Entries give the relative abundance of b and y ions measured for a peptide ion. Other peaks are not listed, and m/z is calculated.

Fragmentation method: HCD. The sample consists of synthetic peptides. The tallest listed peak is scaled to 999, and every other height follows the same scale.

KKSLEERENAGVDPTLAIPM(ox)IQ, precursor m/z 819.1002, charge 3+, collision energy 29
129.102	59	b_2 2+
147.076	192	y_1
257.197	22	b_2
260.160	144	y_2
407.196	40	y_3
504.249	921	y_4
617.333	40	y_5
621.826	13	b_11 2+
671.360	41	b_12 2+
728.873	243	b_13 2+
777.400	27	b_14 2+
827.923	130	b_15 2+
870.951	52	y_16 2+
884.465	265	b_16 2+
919.984	999	b_17 2+
976.526	854	b_18 2+
1025.052	15	b_19 2+
1098.570	74	b_20 2+
1114.581	12	y_10
1155.112	17	b_21 2+
1185.622	10	b_10
1341.708	19	y_13
1341.712	19	b_12
1456.739	67	b_13

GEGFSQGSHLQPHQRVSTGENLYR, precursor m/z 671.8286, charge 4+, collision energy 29
175.119	59	y_1
187.071	317	b_2
244.093	177	b_3
338.182	18	y_2
391.161	19	b_4
519.602	41	y_13 3+
565.309	33	y_4
613.283	26	b_12 2+
645.314	21	b_18 3+
645.670	72	y_16 3+
661.844	40	y_11 2+
664.321	24	b_19 3+
674.680	32	y_17 3+
693.688	239	y_18 3+
694.352	238	y_5
730.374	140	y_12 2+
736.374	115	y_19 3+
751.373	40	y_6
765.384	999	y_20 3+
778.900	439	y_13 2+
814.407	231	y_21 3+
833.414	940	y_22 3+
842.929	106	y_14 2+
899.471	123	y_15 2+
968.001	58	y_16 2+
1040.028	66	y_18 2+

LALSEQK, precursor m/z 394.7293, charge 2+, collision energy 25
147.113	287	y_1
185.128	508	b_2
275.171	127	y_2
298.213	39	b_3
302.669	79	y_5 2+
385.245	49	b_4
404.214	66	y_3
491.246	392	y_4
604.330	999	y_5
675.367	573	y_6

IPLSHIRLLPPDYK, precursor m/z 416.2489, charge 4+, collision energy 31
147.113	425	y_1
211.144	176	b_2
310.176	999	y_2
310.868	24	b_8 3+
324.228	14	b_3
348.562	15	b_9 3+
409.256	340	b_7 2+
425.203	70	y_3
465.798	577	b_8 2+
484.617	16	y_12 3+
516.968	195	y_13 3+
522.256	242	y_4
522.340	153	b_9 2+
557.835	37	y_9 2+
619.309	450	y_5
626.364	78	y_10 2+
669.880	481	y_11 2+
726.422	253	y_12 2+
817.504	106	b_7
930.588	311	b_8

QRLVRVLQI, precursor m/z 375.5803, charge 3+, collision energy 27
132.102	185	y_1
285.167	19	b_2
327.214	186	b_5 2+
376.748	232	b_6 2+
433.290	791	b_7 2+
497.319	999	b_4

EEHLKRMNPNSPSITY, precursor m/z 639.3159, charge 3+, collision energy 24
182.081	635	y_1
283.129	766	y_2
396.151	41	b_3
509.235	35	b_4
568.287	24	b_9 2+
625.309	28	b_10 2+
637.330	29	b_5
668.825	108	b_11 2+
717.351	34	b_12 2+
760.867	506	b_13 2+
817.409	999	b_14 2+
867.933	754	b_15 2+
1038.515	33	b_8

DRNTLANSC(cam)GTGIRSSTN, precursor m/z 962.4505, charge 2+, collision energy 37
133.061	102	y_1
234.108	100	y_2
272.135	170	b_2
386.178	54	b_3
487.226	107	b_4
564.274	70	y_5
600.310	122	b_5
671.347	178	b_6
734.379	67	y_7
758.868	236	b_14 2+
785.390	166	b_7
802.384	45	b_15 2+
845.900	62	b_16 2+
872.422	99	b_8
892.448	78	y_9
896.424	999	b_17 2+
904.937	834	y_17 2+
1032.453	88	b_9
1052.479	69	y_10
1139.511	146	y_11
1190.522	52	b_11
1247.543	99	b_12
1253.554	96	y_12
1324.591	152	y_13

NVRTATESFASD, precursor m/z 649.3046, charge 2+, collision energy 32
134.045	199	y_1
214.119	46	b_2
221.077	846	y_2
292.114	148	y_3
370.220	82	b_3
386.701	42	b_7 2+
430.217	124	b_8 2+
471.267	20	b_4
503.751	29	b_9 2+
539.270	30	b_10 2+
542.305	100	b_5
582.786	19	b_11 2+
643.352	124	b_6
772.395	443	b_7
859.427	999	b_8
1006.495	697	b_9
1077.532	536	b_10
1084.491	59	y_10